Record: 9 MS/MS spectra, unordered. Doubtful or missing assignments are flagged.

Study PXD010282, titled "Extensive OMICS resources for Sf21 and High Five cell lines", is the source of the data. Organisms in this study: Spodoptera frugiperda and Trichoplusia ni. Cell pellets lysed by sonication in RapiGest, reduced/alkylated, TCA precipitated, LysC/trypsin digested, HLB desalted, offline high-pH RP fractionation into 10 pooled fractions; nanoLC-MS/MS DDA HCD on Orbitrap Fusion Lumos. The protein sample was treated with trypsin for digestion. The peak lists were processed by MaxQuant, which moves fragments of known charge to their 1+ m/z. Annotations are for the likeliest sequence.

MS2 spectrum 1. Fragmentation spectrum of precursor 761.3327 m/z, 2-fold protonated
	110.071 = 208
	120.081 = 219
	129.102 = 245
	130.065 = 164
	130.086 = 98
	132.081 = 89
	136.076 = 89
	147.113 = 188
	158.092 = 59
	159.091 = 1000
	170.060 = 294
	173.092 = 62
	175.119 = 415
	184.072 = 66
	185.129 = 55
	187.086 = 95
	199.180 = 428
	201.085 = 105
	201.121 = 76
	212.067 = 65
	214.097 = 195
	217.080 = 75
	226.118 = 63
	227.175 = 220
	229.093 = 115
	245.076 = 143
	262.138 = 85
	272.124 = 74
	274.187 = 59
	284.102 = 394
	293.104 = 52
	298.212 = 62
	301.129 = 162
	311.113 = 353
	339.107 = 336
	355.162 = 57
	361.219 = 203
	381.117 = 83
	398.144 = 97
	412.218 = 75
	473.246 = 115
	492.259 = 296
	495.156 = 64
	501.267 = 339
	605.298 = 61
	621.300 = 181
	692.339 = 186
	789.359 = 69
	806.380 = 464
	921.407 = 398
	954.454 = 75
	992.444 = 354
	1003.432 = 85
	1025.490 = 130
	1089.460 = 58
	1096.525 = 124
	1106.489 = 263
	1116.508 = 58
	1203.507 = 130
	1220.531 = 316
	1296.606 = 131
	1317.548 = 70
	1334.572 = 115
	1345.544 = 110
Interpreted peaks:
| m/z | ion |
|---|---|
| 175.12 | y1 |
| 274.19 | y2 |
| 361.22 | y3 |
| 492.26 | y4 |
| 621.30 | y5 |
| 692.34 | y6 |
| 806.38 | y7 |
| 921.41 | y8 |
| 992.44 | y9 |
| 1106.49 | y10 |
| 1220.53 | y11 |
| 1334.57 | y12 |
| 301.13 | b2 |
| 158.09 | y1-NH3 |
| 789.36 | y7-NH3 |
| 1089.46 | y10-NH3 |
| 1203.51 | y11-NH3 |
| 1317.55 | y12-NH3 |
| 284.10 | b2-NH3 |
| 398.14 | b3-NH3 |
| 173.09 | internal-AE-CO |
| 201.09 | internal-AE |
| 229.09 | internal-NN |
| 159.09 | imm(W) |
Leading candidate: WNNNADNAEMSVR at M+1, probability 99%

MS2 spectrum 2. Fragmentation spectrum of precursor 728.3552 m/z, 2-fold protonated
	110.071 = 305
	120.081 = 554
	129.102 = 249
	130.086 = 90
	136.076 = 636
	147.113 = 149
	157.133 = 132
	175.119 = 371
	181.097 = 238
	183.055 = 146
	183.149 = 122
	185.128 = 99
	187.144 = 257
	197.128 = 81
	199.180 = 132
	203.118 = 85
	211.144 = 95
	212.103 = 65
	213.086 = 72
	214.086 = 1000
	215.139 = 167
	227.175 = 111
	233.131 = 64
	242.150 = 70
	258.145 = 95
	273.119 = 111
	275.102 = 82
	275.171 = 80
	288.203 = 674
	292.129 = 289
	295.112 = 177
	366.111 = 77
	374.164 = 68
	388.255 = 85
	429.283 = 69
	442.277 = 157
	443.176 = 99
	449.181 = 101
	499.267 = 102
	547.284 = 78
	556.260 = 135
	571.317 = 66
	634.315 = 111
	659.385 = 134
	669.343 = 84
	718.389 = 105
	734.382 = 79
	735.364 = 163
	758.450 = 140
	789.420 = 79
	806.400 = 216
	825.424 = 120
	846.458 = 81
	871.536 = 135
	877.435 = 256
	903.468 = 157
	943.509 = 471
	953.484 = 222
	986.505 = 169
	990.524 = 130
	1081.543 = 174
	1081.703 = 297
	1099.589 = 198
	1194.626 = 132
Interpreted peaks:
| m/z | ion |
|---|---|
| 175.12 | y1 |
| 288.20 | y2 |
| 442.28 | y4 |
| 571.32 | y5 |
| 718.39 | y6 |
| 789.42 | y7 |
| 903.47 | y8 |
| 292.13 | b2 |
| 986.51 | y9-CH4SO |
| 1099.59 | y10-CH4SO |
| 275.10 | b2-NH3 |
| 120.08 | imm(F) |
| 136.08 | imm(Y) |
Leading candidate: YQIM(+15.99)NAFEGPLR at M+1, probability 90%

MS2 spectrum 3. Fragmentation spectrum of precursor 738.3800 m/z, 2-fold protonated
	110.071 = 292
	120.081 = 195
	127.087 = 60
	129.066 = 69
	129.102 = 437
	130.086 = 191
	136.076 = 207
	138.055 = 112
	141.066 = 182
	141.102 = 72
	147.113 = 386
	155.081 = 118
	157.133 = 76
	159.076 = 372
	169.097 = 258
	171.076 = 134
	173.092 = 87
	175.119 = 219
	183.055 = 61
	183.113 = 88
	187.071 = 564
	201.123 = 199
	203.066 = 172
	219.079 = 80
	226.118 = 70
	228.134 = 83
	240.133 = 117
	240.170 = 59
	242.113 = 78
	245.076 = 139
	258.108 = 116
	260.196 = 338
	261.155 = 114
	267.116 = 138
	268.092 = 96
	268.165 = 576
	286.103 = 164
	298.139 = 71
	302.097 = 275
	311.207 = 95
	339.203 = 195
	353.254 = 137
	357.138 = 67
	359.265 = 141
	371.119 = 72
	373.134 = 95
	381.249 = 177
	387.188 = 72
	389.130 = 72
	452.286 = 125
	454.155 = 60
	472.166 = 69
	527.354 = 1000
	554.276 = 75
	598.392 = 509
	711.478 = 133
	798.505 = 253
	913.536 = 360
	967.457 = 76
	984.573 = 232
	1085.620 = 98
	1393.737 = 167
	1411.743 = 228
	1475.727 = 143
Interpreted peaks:
| m/z | ion |
|---|---|
| 147.11 | y1 |
| 260.20 | y2 |
| 359.27 | y3 |
| 527.35 | y5 |
| 598.39 | y6 |
| 711.48 | y7 |
| 798.51 | y8 |
| 913.54 | y9 |
| 984.57 | y10 |
| 1085.62 | y11 |
| 187.07 | b2 |
| 302.10 | b3 |
| 389.13 | b4 |
| 129.10 | y1-H2O |
| 130.09 | y1-NH3 |
| 371.12 | b4-H2O |
| 472.17 | b5-H2O |
| 159.08 | a2 |
| 141.10 | internal-AP-CO |
| 155.08 | internal-TA-H2O |
| 169.10 | internal-AP |
| 173.09 | internal-TA |
| 183.11 | internal-SI-H2O |
| 201.12 | internal-SI |
| 203.07 | internal-DS |
| 240.13 | internal-APA |
| 245.08 | internal-ED |
| 268.17 | internal-PAV |
| 339.20 | internal-APAV |
| 381.25 | internal-PAVI |
| 387.19 | internal-ADSI |
Leading candidate: GEDSTADSIAPAVIK at M+2, probability 99%

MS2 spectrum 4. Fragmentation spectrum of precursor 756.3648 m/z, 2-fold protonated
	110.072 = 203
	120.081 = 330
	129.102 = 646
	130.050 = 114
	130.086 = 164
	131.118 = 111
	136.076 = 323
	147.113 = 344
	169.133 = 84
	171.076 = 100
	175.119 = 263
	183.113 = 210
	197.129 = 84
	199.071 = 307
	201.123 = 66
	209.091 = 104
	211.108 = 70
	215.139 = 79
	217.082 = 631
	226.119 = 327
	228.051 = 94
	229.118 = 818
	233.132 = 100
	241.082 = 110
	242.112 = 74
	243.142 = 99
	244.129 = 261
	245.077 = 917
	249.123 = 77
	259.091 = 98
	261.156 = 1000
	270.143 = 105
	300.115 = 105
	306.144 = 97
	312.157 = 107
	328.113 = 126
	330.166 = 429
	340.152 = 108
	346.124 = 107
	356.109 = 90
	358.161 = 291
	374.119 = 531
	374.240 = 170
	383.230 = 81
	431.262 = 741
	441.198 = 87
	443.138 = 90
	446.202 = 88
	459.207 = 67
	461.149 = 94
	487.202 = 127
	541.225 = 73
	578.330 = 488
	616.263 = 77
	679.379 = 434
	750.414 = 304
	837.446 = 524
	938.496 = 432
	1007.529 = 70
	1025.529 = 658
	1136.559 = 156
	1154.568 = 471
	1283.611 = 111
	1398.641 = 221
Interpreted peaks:
| m/z | ion |
|---|---|
| 147.11 | y1 |
| 261.16 | y2 |
| 374.24 | y3 |
| 431.26 | y4 |
| 578.33 | y5 |
| 679.38 | y6 |
| 750.41 | y7 |
| 837.45 | y8 |
| 938.50 | y9 |
| 1025.53 | y10 |
| 1154.57 | y11 |
| 1283.61 | y12 |
| 1398.64 | y13 |
| 229.12 | b2 |
| 358.16 | b3 |
| 487.20 | b4 |
| 129.10 | y1-H2O |
| 130.09 | y1-NH3 |
| 244.13 | y2-NH3 |
| 1136.56 | y11-H2O |
| 211.11 | b2-H2O |
| 340.15 | b3-H2O |
| 201.12 | a2 |
| 330.17 | a3 |
| 459.21 | a4 |
| 199.07 | internal-ES-H2O |
| 217.08 | internal-ES |
| 241.08 | internal-EE-H2O |
| 245.08 | internal-N(+0.98)E |
| 249.12 | internal-TF |
| 259.09 | internal-EE |
| 306.14 | internal-TFG |
| 328.11 | internal-EES-H2O |
| 346.12 | internal-EES |
| 356.11 | internal-N(+0.98)EE-H2O |
| 374.12 | internal-N(+0.98)EE |
| 461.15 | internal-N(+0.98)EES |
| 120.08 | imm(F) |
Leading candidate: LN(+0.98)EESTSATFGINK, probability 99%

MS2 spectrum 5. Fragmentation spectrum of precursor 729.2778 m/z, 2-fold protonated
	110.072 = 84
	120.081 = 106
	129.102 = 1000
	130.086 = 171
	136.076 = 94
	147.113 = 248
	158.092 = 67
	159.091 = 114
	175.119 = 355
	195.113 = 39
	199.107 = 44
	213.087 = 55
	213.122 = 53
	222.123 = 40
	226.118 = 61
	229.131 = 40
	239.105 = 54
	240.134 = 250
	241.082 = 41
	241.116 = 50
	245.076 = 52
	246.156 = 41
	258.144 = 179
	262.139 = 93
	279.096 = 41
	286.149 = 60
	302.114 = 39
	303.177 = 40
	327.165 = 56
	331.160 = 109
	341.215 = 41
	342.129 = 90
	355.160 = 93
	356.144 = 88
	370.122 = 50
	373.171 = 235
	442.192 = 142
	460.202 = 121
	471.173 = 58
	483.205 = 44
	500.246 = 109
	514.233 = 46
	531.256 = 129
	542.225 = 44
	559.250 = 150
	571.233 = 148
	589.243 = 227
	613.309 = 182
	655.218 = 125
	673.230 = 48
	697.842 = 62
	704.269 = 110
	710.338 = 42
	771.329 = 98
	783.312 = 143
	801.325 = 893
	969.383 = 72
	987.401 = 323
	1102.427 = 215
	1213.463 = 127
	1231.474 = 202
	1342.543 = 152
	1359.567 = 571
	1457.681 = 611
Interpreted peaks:
| m/z | ion |
|---|---|
| 147.11 | y1 |
| 262.14 | y2 |
| 258.14 | b2 |
| 373.17 | b3 |
| 559.25 | b4 |
| 771.33 | b6 |
| 129.10 | y1-H2O |
| 130.09 | y1-NH3 |
| 331.16 | y3-H3PO4 |
| 460.20 | y4-H3PO4 |
| 589.24 | y5-H3PO4 |
| 704.27 | y6-H3PO4 |
| 801.33 | y7-H3PO4 |
| 987.40 | y8-H3PO4 |
| 1102.43 | y9-H3PO4 |
| 1231.47 | y10-H3PO4 |
| 240.13 | b2-H2O |
| 241.12 | b2-NH3 |
| 355.16 | b3-H2O |
| 356.14 | b3-NH3 |
| 542.23 | b4-NH3 |
| 1213.46 | b10-H3PO4 |
| 531.26 | a4 |
| 213.09 | internal-PD |
| 245.08 | internal-ED |
| 302.11 | internal-DW |
| 342.13 | internal-PDE |
| 471.17 | internal-PDEE |
| 159.09 | imm(W) |
Leading candidate: KEDWPDEES(+79.97)DK, probability 95%

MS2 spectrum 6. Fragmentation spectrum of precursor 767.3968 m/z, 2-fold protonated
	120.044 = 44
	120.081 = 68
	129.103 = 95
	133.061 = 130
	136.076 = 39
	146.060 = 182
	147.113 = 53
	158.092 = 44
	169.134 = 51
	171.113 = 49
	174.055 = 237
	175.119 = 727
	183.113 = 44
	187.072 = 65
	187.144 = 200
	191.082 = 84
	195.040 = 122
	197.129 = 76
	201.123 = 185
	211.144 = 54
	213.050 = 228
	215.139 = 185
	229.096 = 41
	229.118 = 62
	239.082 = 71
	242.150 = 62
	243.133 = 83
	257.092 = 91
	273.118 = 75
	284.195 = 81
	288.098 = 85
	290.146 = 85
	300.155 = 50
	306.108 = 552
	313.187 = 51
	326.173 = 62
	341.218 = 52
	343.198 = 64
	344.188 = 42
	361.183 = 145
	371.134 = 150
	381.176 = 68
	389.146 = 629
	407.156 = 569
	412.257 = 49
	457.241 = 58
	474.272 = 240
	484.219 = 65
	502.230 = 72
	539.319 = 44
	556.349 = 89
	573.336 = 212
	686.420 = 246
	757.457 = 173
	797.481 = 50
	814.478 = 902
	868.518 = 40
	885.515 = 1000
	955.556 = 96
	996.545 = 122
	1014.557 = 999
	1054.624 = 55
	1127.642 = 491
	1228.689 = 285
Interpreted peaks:
| m/z | ion |
|---|---|
| 175.12 | y1 |
| 290.15 | y2 |
| 361.18 | y3 |
| 474.27 | y4 |
| 573.34 | y5 |
| 686.42 | y6 |
| 757.46 | y7 |
| 814.48 | y8 |
| 885.52 | y9 |
| 1014.56 | y10 |
| 1127.64 | y11 |
| 1228.69 | y12 |
| 306.11 | b2 |
| 407.16 | b3 |
| 158.09 | y1-NH3 |
| 273.12 | y2-NH3 |
| 457.24 | y4-NH3 |
| 996.55 | y10-H2O |
| 288.10 | b2-H2O |
| 389.15 | b3-H2O |
| 502.23 | b4-H2O |
| 187.07 | internal-AD |
| 187.14 | internal-TL-CO |
| 197.13 | internal-TL-H2O |
| 215.14 | internal-TL |
| 242.15 | internal-GAL |
| 243.13 | internal-LE |
| 284.20 | internal-ALV |
| 300.16 | internal-LAD |
| 313.19 | internal-AGAL |
| 341.22 | internal-GALV |
Leading candidate: DW(+3.99)TLEAGALVLADR, probability 90%

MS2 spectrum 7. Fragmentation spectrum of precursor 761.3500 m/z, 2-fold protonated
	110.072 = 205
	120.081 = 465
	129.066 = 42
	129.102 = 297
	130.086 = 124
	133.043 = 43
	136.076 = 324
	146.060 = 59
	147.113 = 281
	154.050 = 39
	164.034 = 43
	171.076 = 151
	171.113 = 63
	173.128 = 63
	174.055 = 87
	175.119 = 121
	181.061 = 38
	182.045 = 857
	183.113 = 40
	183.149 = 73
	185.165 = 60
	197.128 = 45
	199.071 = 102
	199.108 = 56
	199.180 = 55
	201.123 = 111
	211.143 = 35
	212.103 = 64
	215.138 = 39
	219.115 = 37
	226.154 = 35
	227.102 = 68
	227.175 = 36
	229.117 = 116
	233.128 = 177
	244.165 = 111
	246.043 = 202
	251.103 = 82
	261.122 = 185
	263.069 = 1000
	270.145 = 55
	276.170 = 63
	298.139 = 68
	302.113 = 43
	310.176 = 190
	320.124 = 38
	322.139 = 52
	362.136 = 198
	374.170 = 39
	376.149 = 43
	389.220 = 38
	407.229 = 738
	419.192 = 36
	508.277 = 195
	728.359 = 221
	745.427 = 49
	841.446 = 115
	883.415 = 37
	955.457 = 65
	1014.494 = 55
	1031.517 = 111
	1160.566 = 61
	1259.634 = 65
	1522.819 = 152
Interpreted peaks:
| m/z | ion |
|---|---|
| 147.11 | y1 |
| 310.18 | y2 |
| 407.23 | y3 |
| 508.28 | y4 |
| 728.36 | y6 |
| 841.45 | y7 |
| 1031.52 | y8 |
| 1160.57 | y9 |
| 1259.63 | y10 |
| 263.07 | b2 |
| 362.14 | b3 |
| 129.10 | y1-H2O |
| 130.09 | y1-NH3 |
| 389.22 | y3-H2O |
| 1014.49 | y8-NH3 |
| 199.07 | b2-CH4SO |
| 298.14 | b3-CH4SO |
| 171.11 | internal-LG |
| 199.11 | internal-TP |
| 201.12 | internal-VE-CO |
| 229.12 | internal-VE |
| 233.13 | internal-PY-CO |
| 261.12 | internal-PY |
| 302.11 | internal-EW(+3.99)-H2O |
| 320.12 | internal-EW(+3.99) |
| 322.14 | internal-GYT |
| 419.19 | internal-VEW(+3.99) |
| 136.08 | imm(Y) |
Leading candidate: DM(+15.99)VEW(+3.99)LGYTPYK, probability 90%

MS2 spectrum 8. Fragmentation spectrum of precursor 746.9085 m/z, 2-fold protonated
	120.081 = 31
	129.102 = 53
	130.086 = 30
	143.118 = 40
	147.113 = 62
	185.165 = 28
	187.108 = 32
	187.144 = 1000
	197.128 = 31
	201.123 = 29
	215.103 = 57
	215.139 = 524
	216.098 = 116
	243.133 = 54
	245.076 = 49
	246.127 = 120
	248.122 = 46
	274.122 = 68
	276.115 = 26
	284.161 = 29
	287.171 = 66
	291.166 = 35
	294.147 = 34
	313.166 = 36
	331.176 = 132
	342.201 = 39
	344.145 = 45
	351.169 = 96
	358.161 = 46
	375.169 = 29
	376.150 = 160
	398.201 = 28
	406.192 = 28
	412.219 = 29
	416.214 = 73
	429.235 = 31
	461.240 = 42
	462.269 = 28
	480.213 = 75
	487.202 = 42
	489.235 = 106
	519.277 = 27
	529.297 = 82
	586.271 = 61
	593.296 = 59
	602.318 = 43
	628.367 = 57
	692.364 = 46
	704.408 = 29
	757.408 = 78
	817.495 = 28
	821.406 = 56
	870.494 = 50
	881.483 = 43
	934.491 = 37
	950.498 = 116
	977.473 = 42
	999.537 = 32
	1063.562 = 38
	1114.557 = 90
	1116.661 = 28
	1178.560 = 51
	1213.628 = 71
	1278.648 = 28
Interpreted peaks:
| m/z | ion |
|---|---|
| 147.11 | y1 |
| 462.27 | y3 |
| 950.50 | y7 |
| 215.14 | b2 |
| 129.10 | y1-H2O |
| 130.09 | y1-NH3 |
| 331.18 | y2-H2O |
| 197.13 | b2-H2O |
| 284.16 | b3-H2O |
| 412.22 | b4-H2O |
| 187.14 | a2 |
| 342.20 | internal-DIL |
| 376.15 | internal-PYD |
| 489.24 | internal-LPYD |
| 602.32 | internal-PYDIL |
Leading candidate: TLSQLPYDILW(+15.99)K, probability 40%

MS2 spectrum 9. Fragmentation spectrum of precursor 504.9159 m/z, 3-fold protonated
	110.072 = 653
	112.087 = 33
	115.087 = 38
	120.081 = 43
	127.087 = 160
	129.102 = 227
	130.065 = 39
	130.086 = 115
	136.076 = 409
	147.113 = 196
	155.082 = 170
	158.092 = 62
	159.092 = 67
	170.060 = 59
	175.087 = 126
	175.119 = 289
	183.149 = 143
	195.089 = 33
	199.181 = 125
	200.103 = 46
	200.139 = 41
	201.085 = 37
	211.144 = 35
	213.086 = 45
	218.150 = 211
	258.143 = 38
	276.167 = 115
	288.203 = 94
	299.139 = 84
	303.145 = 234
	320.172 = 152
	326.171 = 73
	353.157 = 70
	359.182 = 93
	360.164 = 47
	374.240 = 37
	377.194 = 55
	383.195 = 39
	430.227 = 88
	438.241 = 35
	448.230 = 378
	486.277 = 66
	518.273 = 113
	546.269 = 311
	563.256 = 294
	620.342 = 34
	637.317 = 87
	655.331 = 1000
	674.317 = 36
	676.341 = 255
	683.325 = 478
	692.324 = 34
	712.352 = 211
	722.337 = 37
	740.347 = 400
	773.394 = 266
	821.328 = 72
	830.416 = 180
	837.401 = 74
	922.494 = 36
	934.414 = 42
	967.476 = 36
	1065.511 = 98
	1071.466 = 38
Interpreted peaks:
| m/z | ion |
|---|---|
| 175.12 | y1 |
| 377.19 | y2 |
| 448.23 | y3 |
| 563.26 | y4 |
| 676.34 | y5 |
| 773.39 | y6 |
| 830.42 | y7 |
| 967.48 | y8 |
| 320.17 | b2 |
| 546.27 | b4 |
| 683.33 | b5 |
| 740.35 | b6 |
| 837.40 | b7 |
| 1065.51 | b9 |
| 158.09 | y1-NH3 |
| 359.18 | y2-H2O |
| 360.16 | y2-NH3 |
| 303.15 | b2-NH3 |
| 722.34 | b6-H2O |
| 518.27 | a4 |
| 655.33 | a5 |
| 712.35 | a6 |
| 127.09 | internal-GP-CO |
| 155.08 | internal-GP |
| 183.15 | internal-PL-CO |
| 195.09 | internal-HG |
| 211.14 | internal-PL |
| 326.17 | internal-PLD |
| 383.20 | internal-GPLD |
| 110.07 | imm(H) |
| 112.09 | imm(R-NH3) |
| 136.08 | imm(Y) |
| 159.09 | imm(W) |
Leading candidate: YRPEHGPLDAW(+15.99)R, probability 90%